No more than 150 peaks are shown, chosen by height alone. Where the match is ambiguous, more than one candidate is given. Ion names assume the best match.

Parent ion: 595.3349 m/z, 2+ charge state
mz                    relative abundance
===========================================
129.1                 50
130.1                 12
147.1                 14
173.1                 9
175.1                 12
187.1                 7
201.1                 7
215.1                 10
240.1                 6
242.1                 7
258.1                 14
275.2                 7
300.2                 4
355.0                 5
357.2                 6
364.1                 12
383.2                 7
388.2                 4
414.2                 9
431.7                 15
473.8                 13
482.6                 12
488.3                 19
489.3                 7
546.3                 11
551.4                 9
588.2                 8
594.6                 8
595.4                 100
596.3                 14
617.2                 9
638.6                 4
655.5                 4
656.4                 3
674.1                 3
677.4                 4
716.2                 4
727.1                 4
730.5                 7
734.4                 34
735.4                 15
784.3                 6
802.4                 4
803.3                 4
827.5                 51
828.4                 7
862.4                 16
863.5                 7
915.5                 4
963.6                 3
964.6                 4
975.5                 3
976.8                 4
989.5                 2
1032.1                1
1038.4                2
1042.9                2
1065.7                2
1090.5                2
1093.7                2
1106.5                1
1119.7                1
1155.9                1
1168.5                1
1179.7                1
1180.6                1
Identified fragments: 147.1 [y1]; 275.2 [y2]; 388.2 [y3]; 546.3 [y5]; 677.4 [y6]; 734.4 [y7]; 862.4 [y8]; 431.7 [y8^2+]; 975.5 [y9]; 488.3 [y9^2+]; 1090.5 [y10]; 215.1 [b2]; 802.4 [b8]; 915.5 [b9]; 129.1 [y1-H2O]; 258.1 [y2-NH3]; 784.3 [b8-H2O]; 187.1 [a2]; 300.2 [a3]; 735.4 [y7 iso1]; 863.5 [y8 iso1]
Candidates:
1) VDIKGMGTIQK - secure
Calculated monoisotopic mass: 1188.6536 Da; Mass error: +1.3 ppm; Bond coverage: 9 of 10; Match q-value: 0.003; Observed mass: 1188.655 Da

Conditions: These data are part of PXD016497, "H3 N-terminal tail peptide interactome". The sample comes from Xenopus laevis. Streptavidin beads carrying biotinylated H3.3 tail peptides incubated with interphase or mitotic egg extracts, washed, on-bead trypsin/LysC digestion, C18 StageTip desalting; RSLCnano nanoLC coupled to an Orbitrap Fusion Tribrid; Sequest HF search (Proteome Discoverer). Experimental condition: material: egg extract; extract: biotinylated H3.3 N-terminal tail peptide pull-down, streptavidin beads. The protein sample was treated with trypsin for digestion. The fragments were produced by HCD. Low-resolution MS/MS; allow 0.5 m/z on fragment masses.